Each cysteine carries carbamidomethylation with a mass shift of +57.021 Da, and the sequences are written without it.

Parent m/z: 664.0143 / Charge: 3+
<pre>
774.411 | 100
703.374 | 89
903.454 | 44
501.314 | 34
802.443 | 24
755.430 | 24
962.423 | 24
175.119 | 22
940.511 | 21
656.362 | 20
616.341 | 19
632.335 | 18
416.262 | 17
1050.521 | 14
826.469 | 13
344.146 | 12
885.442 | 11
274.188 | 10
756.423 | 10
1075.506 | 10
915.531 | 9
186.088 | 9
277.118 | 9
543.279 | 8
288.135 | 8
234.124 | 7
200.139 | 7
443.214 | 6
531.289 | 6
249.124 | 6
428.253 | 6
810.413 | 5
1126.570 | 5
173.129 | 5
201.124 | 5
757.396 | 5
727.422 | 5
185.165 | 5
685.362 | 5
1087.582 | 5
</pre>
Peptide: AKIDDLVANFEASDNIVR
How sure: confident, 99%
Chemical formula: C86H140N24O30
Calculated monoisotopic mass: 1989.0167 Da
Precursor error: +2.2 ppm
Explained intensity: 74%
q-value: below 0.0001
Protein match: D-3-phosphoglycerate dehydrogenase (IGS65_000500, A0AAX1K2S6)
Order not fixed by the main ion series: A1-K2, I3-D4, N15-I16
Peak annotations: 175.119 y1; 186.088 internal-AN; 200.139 b2; 249.124 internal-FE-CO; 274.188 y2; 277.118 internal-FE; 344.146 internal-IDD; 428.253 b4; 443.214 internal-DDLV; 501.314 y4; 543.279 b5; 616.341 y5; 656.362 b6; 685.362 y6-H2O; 703.374 y6; 755.430 b7; 774.411 y7; 826.469 b8; 885.442 y8-H2O; 903.454 y8; 940.511 b9; 1050.521 y9; 1087.582 b10
Probable second peptide in the scan: DFKNDNLDILVATDVAAR/3 at m/z 664.01, with 416.262 y4; 531.289 y5; 632.335 y6; 802.443 y8; 915.531 y9; 962.423 b8; 1075.506 b9

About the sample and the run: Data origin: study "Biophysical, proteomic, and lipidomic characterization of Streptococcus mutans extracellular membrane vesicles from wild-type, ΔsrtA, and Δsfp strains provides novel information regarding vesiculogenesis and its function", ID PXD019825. organism=Streptococcus mutans serotype C. Experimental condition: material: cytoplasmic membrane; medium: Terleckyj defined medium; genotype: wild type. Digestion: trypsin. The peptides were measured on Q Exactive HF.